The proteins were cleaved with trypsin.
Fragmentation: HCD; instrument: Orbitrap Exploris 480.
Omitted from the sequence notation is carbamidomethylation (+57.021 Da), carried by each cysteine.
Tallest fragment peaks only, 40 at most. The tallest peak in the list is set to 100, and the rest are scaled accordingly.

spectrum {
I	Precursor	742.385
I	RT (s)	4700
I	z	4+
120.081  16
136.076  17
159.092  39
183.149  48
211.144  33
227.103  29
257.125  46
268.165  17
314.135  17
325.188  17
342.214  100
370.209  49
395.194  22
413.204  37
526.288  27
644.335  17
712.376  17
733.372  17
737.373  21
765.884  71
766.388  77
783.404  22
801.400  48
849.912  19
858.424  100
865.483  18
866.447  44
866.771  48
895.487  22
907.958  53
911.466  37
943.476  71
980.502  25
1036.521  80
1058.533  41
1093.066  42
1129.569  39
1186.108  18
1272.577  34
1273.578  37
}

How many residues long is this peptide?
The peptide has 29 residues.

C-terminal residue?
R, arginine.

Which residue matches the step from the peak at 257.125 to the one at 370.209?
A difference of 113.084 is observed; it matches leucine or isoleucine (L/I), residue mass 113.084.

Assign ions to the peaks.
* 120.08 = immonium F
* 159.09 = immonium W
* 183.15 = int LP-CO
* 211.14 = int LP
* 227.10 = int PE
* 257.13 = b4
* 268.17 = int GLP
* 314.14 = int PES
* 342.21 = a5
* 370.21 = b5
* 413.20 = int PESV
* 526.29 = int PESVI
* 644.34 = y11++
* 737.37 = y13++
* 765.88 = y14++
* 766.39 = y14++ isotope
* 801.40 = y15++
* 849.91 = y16-NH3++
* 858.42 = y16++
* 865.48 = y7
* 866.45 = y24+++
* 895.49 = b10
* 907.96 = y17++
* 943.48 = y18++
* 980.50 = y8
* 1036.52 = y19++
* 1093.07 = y20++
* 1186.11 = y22++

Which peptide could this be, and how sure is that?
1. AGAGLPESVIWAVNAGGEAHVDVHGIHFR 99%

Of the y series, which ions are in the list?
y7, y8, y11, y13, y14, y15, y16, y17, y18, y19, y20, y22 and y24.

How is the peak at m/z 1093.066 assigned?
m/z 1093.066 represents y20++, namely the last 20 residues (IWAVNAGGEAHVDVHGIHFR), charge 2+.